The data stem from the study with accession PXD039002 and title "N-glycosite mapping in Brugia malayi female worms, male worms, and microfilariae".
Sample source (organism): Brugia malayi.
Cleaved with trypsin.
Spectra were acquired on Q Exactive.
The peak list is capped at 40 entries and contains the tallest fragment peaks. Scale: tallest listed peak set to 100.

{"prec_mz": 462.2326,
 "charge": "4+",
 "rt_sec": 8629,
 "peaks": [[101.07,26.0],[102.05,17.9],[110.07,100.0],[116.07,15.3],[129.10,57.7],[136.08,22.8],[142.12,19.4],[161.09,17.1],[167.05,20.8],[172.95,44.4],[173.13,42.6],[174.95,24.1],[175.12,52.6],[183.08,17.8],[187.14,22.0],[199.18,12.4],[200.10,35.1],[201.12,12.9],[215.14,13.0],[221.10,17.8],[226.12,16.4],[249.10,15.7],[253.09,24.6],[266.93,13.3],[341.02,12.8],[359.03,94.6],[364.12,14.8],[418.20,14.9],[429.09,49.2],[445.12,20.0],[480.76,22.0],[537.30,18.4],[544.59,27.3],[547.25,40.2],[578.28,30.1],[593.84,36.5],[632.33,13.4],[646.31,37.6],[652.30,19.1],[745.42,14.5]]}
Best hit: LTSLQHDYNKVENER
How sure: 99%
PTMs: none
Elemental formula: C78H124N24O28
Error: -0.2 ppm
Share of listed intensity explained: 38%
Backbone bonds with an ion: 7 of 14
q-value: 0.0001
Order not shown by the fragments: S3-Q5, H6-K10, N13-E14
What each peak is:
| m/z | ion |
|---|---|
| 175.12 | y1 +R |
| 418.20 | y3 +NE |
| 547.25 | y4 +E |
| 646.31 | y5 +V |
| 652.30 | y10²⁺ |
| 544.59 | y13³⁺ +SLQ |
| 578.28 | y14³⁺ +T |
| 215.14 | b2 +LT |
| 187.14 | a2 |
| 101.07 | Q immonium |
| 102.05 | E immonium |
| 110.07 | H immonium |
| 136.08 | Y immonium |